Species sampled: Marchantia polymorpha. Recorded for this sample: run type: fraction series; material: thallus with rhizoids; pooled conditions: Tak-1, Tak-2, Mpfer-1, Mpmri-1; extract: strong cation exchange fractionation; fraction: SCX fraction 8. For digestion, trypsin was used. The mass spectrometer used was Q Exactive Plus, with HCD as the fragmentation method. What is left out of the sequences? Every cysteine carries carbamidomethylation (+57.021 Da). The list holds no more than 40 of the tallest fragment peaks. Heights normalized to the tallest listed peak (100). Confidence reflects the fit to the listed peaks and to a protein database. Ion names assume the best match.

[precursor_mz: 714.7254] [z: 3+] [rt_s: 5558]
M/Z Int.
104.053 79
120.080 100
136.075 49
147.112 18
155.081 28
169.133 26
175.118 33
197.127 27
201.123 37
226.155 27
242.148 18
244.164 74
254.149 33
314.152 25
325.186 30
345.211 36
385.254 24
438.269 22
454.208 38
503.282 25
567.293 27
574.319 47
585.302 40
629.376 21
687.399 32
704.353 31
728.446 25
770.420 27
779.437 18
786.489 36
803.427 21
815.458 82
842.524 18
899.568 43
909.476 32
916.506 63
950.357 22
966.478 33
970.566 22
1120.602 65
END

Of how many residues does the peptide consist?
Length: 23 residues.

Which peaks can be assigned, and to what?
y(1) (147.112), y(2) (244.164), y(3) (345.211), y(5) (503.282), y(6) (574.319), y(7) (687.399), y(9) (815.458), y(10) (916.506), y(12) (1120.602), y(17)^2+ (779.437), b(2) (201.123), b(6) (585.302), b(10) (909.476), y(2)-H2O (226.155), y(17)-H2O^2+ (770.420), b(3)-H2O (314.152), b(6)-H2O (567.293), PG internal (155.081), VP-CO internal (169.133), VP internal (197.127), AGI internal (242.148), PGV internal (254.149), PVAG internal (325.186), PVAGI internal (438.269), immonium M (104.053), immonium F (120.080)

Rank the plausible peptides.
LSMPGVPVAGIGFTGALASATPK
Confidence: very strong

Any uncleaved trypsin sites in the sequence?
It has none.

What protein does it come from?
Cytidyltransferase-like domain-containing protein (Mp_3g25380, A0AAF6B4N3), residues 87 to 109.

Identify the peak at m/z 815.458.
Identity of m/z 815.458: y(9) - the last 9 residues (GALASATPK), charge 1+.

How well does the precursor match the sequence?
The expected m/z is 714.7258, making the error -0.5 ppm.